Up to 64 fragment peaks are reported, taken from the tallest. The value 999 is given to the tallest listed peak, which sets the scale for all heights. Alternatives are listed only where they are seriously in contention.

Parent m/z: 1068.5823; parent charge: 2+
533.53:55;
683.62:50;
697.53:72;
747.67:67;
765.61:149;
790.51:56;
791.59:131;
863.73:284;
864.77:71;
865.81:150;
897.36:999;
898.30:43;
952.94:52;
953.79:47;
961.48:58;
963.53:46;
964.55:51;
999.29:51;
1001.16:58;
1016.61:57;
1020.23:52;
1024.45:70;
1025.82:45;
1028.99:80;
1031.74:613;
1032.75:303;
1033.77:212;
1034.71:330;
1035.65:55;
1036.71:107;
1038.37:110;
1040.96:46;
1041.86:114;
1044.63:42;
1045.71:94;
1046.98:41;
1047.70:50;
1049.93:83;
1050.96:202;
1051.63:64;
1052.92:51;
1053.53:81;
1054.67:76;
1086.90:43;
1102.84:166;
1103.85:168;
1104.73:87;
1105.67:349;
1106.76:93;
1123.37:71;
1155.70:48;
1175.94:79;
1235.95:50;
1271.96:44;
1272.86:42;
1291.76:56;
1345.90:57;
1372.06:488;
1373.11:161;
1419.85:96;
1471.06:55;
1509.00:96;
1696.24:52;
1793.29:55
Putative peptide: SQQPPQVPVAAPAPAPAPVASR
Assignment confidence: fairly confident, 90%
Modifications: none
Calculated mass: 2135.1487 Da
Explained intensity: 34%
Neutral mass: 2135.150 Da
Residues the ladder does not order: S1-Q3, P5-Q6, P8-V9, P12-A13, P14-A15, P16-R22
Fragment annotation: 697.53 -> y7, 747.67 -> b7-H2O, 765.61 -> b7, 865.81 -> y9, 897.36 -> y19++, 1103.85 -> b11, 1175.94 -> y13, 1271.96 -> b13, 1272.86 -> b13 isotope, 1372.06 -> y15, 1373.11 -> y15 isotope, 1471.06 -> y16, 1509.00 -> a16, 1696.24 -> y18, 1793.29 -> y19

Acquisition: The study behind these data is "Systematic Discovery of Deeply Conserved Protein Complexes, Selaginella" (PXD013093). Species of origin: Selaginella moellendorffii. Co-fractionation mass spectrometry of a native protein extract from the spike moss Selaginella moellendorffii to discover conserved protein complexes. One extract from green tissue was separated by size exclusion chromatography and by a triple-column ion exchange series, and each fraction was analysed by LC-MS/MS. Experimental condition: run type: fraction series; material: green tissue; extract: native protein extract, size exclusion chromatography; fraction: SEC fraction 20. The sample was digested using trypsin. Acquired on Orbitrap Fusion Lumos. Fragment m/z values are accurate only to about 0.5.